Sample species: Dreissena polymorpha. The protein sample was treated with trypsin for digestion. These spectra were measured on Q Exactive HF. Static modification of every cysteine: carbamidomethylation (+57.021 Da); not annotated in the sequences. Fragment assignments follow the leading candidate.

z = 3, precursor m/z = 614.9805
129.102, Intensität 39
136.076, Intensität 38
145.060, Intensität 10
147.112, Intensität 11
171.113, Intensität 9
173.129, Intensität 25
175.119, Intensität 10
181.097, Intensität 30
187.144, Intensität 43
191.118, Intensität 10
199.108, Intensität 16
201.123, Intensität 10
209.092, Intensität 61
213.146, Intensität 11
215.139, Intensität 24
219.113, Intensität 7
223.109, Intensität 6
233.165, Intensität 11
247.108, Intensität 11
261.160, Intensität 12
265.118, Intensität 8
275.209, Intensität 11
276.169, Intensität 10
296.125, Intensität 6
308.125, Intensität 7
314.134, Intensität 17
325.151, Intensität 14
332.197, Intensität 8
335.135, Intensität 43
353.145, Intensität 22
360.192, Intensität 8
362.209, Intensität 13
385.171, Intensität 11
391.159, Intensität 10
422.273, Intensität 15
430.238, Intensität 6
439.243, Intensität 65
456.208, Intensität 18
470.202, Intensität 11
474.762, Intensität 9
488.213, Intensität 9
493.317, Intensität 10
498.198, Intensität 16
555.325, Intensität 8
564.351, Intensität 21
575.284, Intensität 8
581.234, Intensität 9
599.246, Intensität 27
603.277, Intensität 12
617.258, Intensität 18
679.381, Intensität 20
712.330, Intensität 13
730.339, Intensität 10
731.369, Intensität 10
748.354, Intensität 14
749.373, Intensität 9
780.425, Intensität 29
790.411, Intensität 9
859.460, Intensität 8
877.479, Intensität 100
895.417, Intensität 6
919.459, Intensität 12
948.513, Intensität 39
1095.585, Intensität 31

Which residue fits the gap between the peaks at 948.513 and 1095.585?
The spacing of 147.072 matches phenylalanine (F), whose residue mass is 147.068.

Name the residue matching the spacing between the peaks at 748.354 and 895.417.
Measured gap 147.063 versus residue mass 147.068: a match to phenylalanine (F).

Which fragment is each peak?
{"y1 +K": 147.112, "y2 +K": 275.209, "y3 +F": 422.273, "y4 +A": 493.317, "y5 +A": 564.351, "y6 +D": 679.381, "y7 +T": 780.425, "y8 +P": 877.479, "y8++": 439.243, "y9 +A": 948.513, "y9++": 474.762, "y10 +F": 1095.585, "b7": 748.354, "b8 +F": 895.417, "y1-H2O": 129.102, "y8-H2O": 859.460, "y8-H2O++": 430.238, "b2-H2O": 209.092, "b4-H2O": 353.145, "b6-H2O": 617.258, "b7-H2O": 730.339, "a2": 199.108, "int. GS": 145.060, "int. TL-CO": 187.144, "int. FA-CO": 191.118, "int. TL": 215.139, "int. FA": 219.113, "int. LF-CO": 233.165, "int. YT-H2O": 247.108, "int. LF": 261.160, "int. YT": 265.118, "int. FK": 276.169, "int. PTD-H2O": 296.125, "int. GSY": 308.125, "int. PTD": 314.134, "int. LFA": 332.197, "int. TLF": 362.209, "int. APTD": 385.171, "int. PTDAA": 456.208, "int. PTDAAF": 603.277, "imm. Y": 136.076}

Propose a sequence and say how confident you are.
{"EPGSYTLFAPTDAAFKK": 0.99}

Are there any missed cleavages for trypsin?
missed=1; after K16.

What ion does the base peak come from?
m/z 877.479 is identified as y8, representing the last 8 residues (PTDAAFKK), charge 1+.